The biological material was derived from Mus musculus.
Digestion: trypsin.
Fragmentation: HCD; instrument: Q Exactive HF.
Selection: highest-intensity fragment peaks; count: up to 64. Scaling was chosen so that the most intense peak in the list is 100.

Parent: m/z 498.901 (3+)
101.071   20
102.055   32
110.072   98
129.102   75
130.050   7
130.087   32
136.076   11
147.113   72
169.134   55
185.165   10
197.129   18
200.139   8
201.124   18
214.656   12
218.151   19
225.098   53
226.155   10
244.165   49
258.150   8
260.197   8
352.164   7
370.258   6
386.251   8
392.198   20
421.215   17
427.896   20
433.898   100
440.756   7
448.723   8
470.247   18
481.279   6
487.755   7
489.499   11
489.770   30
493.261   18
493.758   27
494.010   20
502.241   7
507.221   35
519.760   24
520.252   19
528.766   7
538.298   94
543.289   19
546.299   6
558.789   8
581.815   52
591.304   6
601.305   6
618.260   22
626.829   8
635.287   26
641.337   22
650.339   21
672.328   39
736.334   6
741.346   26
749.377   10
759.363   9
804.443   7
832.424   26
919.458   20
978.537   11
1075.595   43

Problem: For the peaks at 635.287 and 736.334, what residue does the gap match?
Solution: The residue matching the gap of 101.047 is threonine (T), residue mass 101.048.

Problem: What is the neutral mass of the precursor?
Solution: Evaluating 3 × (m/z − 1.00728) gives 1493.681 Da.

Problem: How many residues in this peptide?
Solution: Length: 14 residues.

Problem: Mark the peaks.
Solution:
y1 147.113
y2 218.151
y4 392.198
y5 507.221
y6 635.287
y7 736.334
b5 543.289
b6 672.328
b7 759.363
y1-H2O 129.102
y1-NH3 130.087
y2-H2O 200.139
y6-NH3 618.260
b7-H2O 741.346
a2 201.124
immonium Q 101.071
immonium E 102.055

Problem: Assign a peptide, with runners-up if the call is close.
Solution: DLRGTESTQDACAK, 0.99

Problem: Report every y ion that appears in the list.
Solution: y1, y2, y4, y5, y6 and y7.

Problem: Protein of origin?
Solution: Ankyrin repeat and SAM domain-containing protein 1A (Anks1a, P59672), residues 970 to 983; number of other genes with the same peptide: 2.

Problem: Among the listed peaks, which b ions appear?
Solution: b5, b6 and b7.

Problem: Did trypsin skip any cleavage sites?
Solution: 1; cleavage was missed after R3.